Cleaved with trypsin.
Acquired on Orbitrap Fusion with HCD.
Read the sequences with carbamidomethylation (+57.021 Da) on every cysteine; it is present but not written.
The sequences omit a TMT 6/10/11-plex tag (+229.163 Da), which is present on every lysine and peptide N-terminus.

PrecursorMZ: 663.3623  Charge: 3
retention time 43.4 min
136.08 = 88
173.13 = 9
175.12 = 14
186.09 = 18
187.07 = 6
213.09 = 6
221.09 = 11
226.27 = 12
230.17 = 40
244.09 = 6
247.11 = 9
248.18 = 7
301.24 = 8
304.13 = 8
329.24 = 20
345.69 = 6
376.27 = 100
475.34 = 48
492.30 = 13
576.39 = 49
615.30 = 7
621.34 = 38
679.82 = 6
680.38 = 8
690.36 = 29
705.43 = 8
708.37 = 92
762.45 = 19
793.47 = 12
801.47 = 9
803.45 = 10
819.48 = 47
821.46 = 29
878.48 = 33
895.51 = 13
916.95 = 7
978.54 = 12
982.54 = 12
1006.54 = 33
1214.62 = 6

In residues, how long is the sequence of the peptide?
Peptide length = 14 residues.

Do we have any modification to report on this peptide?
No, none to report.

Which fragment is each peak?
- 136.08: Imm-Y
- 186.09: internal-GQ
- 187.07: internal-GE
- 221.09: internal-YG
- 230.17: intact tag
- 244.09: internal-GGE
- 301.24: a1
- 329.24: b1
- 376.27: y1
- 475.34: y2
- 492.30: b2
- 576.39: y3
- 621.34: b3
- 680.38: a4
- 690.36: b4-H2O
- 705.43: y4
- 708.37: b4
- 762.45: y5
- 793.47: a5
- 801.47: y6-H2O
- 803.45: b5-H2O
- 819.48: y6
- 821.46: b5
- 878.48: b6
- 978.54: a7
- 982.54: y7
- 1006.54: b7

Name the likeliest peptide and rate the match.
- VYESIGQYGGETVK - high

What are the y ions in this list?
y1, y2, y3, y4, y5, y6 and y7.